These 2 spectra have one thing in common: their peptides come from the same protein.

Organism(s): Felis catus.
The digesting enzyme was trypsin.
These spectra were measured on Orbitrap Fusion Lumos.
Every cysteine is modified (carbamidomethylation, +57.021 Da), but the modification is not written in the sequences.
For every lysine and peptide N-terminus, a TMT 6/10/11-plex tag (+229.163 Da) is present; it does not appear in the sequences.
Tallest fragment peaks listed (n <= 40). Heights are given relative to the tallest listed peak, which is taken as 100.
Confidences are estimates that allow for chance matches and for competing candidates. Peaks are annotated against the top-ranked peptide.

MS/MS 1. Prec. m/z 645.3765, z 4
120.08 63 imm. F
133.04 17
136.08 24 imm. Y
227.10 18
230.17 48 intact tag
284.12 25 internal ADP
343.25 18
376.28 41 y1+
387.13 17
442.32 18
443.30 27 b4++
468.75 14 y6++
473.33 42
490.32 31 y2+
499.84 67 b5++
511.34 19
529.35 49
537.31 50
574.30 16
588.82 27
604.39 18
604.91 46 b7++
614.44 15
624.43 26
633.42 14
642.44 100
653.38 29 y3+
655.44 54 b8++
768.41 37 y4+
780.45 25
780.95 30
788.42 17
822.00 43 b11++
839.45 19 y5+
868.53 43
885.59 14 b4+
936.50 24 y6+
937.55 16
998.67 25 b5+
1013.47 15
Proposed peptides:
1. KQGLLPLTFADPADYNK (very strong, 99%)

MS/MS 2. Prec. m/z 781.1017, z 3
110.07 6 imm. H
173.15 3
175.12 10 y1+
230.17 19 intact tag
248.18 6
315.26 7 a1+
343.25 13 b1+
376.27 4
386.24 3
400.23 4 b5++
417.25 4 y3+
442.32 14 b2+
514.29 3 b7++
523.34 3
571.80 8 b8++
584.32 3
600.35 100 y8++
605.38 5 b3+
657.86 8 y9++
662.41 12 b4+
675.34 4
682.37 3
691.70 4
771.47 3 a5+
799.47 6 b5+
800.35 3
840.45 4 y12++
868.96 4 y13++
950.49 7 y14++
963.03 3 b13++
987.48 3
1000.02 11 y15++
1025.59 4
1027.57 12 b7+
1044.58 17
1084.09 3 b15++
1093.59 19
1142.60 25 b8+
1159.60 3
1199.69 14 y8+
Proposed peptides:
1. IVYGHLDDPAKQEIER (very strong, 99%)

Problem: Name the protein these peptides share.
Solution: Aconitate hydratase, mitochondrial (ACO2, A0ABI8ADN6).

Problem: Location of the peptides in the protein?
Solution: IVYGHLDDPAKQEIER (76-91), KQGLLPLTFADPADYNK (708-724).

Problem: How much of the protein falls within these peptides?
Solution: 33 of 788 residues; coverage 4%.